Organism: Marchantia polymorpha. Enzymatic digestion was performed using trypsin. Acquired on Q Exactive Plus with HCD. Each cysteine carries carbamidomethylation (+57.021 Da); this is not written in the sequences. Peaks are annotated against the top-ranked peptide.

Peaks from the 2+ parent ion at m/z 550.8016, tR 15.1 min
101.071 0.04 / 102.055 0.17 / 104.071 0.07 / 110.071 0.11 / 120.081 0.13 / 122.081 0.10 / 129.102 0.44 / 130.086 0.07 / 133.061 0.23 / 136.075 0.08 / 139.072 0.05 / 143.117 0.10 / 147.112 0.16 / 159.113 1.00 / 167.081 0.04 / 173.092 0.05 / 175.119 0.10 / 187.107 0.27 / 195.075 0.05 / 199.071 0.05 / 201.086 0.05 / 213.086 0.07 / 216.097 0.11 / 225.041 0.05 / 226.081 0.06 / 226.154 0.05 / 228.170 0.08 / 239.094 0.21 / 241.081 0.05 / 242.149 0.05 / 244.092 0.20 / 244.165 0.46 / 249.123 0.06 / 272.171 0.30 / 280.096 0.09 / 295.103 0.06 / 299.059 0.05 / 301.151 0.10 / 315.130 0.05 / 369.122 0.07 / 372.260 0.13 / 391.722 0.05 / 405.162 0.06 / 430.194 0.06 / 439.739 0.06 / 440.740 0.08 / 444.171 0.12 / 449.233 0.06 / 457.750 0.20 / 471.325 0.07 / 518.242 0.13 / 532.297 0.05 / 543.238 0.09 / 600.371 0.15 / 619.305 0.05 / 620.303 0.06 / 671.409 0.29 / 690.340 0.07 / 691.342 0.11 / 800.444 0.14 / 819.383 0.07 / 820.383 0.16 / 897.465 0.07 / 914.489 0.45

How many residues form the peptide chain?
Length: 10 residues.

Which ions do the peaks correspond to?
102.055  immonium E
129.102  y1-H2O
130.086  y1-NH3
147.112  y1
159.113  a2
173.092  internal EA-CO
187.107  b2
201.086  internal EA
216.097  internal NE-CO
226.081  internal NE-H2O
226.154  y2-H2O
228.170  internal VK
244.092  internal NE
244.165  y2
301.151  b3
315.130  internal NEA
372.260  y3
391.722  y7-H2O 2+
430.194  b4
444.171  internal NEAE
449.233  y8-NH3 2+
457.750  y8 2+
471.325  y4
600.371  y5
671.409  y6
800.444  y7
897.465  y8-NH3
914.489  y8

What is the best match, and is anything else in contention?
SVNEAEVKPK
Estimated confidence: firm
Competing matches: nothing close

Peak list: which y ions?
y1, y2, y3, y4, y5, y6, y7 and y8.